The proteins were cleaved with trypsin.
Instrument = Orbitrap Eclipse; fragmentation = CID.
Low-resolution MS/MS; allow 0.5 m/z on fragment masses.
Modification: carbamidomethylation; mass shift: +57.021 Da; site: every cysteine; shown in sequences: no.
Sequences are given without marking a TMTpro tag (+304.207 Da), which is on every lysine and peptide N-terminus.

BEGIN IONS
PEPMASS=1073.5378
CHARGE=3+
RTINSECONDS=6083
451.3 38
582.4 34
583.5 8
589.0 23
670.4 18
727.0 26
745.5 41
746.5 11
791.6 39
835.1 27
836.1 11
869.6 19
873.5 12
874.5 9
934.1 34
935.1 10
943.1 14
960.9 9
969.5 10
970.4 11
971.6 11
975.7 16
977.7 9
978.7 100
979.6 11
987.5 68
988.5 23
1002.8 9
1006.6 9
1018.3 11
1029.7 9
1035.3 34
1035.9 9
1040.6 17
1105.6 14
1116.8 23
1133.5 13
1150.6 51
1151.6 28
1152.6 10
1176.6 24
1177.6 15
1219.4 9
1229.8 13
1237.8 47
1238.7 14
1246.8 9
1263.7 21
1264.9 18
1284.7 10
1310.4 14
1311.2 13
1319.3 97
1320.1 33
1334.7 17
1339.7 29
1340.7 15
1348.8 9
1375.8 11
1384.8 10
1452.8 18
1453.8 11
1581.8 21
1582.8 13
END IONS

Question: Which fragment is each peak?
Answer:
451.3	y1
582.4	y2
583.5	y2 M+1
745.5	y3
746.5	y3 M+1
791.6	b11++
835.1	b12++
869.6	b13-H2O++
873.5	y4
934.1	b14-H2O++
943.1	b14++
969.5	y5-H2O or b15-H2O++
977.7	b6
978.7	b15++
987.5	y5
988.5	y5 M+1
1035.3	b16++
1105.6	b7
1116.8	b17++
1150.6	y6
1151.6	y6 M+1
1176.6	b8
1177.6	b8 M+1
1237.8	b19++
1263.7	y7
1319.3	b20++
1334.7	y8
1339.7	b9
1340.7	b9 M+1
1375.8	b21-H2O++
1384.8	b21++
1452.8	b10
1453.8	b10 M+1
1581.8	b11
1582.8	b11 M+1

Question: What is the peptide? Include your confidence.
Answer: EEIETAQAYLESSEALYNQYMK
Probability: 0.99
Competing matches: nothing close